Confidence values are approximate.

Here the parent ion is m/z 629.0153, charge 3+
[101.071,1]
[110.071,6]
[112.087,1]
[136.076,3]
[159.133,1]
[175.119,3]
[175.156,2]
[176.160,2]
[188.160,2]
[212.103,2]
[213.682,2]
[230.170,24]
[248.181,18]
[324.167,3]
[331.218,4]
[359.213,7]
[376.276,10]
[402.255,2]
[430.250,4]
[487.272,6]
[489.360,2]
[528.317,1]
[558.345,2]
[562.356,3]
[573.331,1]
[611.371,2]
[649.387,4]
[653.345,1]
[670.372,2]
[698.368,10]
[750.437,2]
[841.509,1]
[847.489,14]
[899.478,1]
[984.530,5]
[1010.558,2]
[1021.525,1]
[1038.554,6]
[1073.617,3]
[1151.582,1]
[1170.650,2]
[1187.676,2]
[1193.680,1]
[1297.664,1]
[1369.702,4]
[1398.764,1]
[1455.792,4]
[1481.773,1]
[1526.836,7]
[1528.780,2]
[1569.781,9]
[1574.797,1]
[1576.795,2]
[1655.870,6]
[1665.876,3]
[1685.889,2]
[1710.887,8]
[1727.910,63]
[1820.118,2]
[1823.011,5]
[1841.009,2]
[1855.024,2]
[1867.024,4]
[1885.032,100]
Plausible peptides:
1. (tmt)-EAGPNPSRPTSWK(tmt) - confident, 99%
Mods: a TMT 6/10/11-plex tag on the N-terminus and a TMT 6/10/11-plex tag on K13 | Chemical formula: C78[13C]8H135N21[15N]2O24 | Theoretical neutral mass: 1884.0259 Da | Mass error: -1.0 ppm | Explained intensity: 55% | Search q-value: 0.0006 | From protein: SAFB-like transcription modulator (SLTM, Q9NWH9) | Species: Homo sapiens | Precursor neutral mass: 1884.024 Da
Peak annotations: [(112.09, "imm(R-NH3)"), (230.17, "whole tag"), (331.22, "a1"), (359.21, "b1"), (376.28, "y1"), (402.26, "a2"), (430.25, "b2"), (487.27, "b3"), (562.36, "y2"), (649.39, "y3"), (653.35, "b11-H2O++"), (670.37, "a5"), (698.37, "b5"), (750.44, "y4"), (847.49, "y5"), (1010.56, "a8"), (1021.53, "b8-NH3"), (1038.55, "b8"), (1170.65, "y8-NH3"), (1187.68, "y8"), (1398.76, "y10"), (1455.79, "y11"), (1526.84, "y12"), (1885.03, "precursor")]

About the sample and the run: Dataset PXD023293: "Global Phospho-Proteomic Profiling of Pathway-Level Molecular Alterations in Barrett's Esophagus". The material is from Homo sapiens. Proteins were digested with trypsin. Source instrument: Q Exactive HF-X. Multiply charged fragments may be listed at their singly charged m/z, since the data were charge-deconvoluted.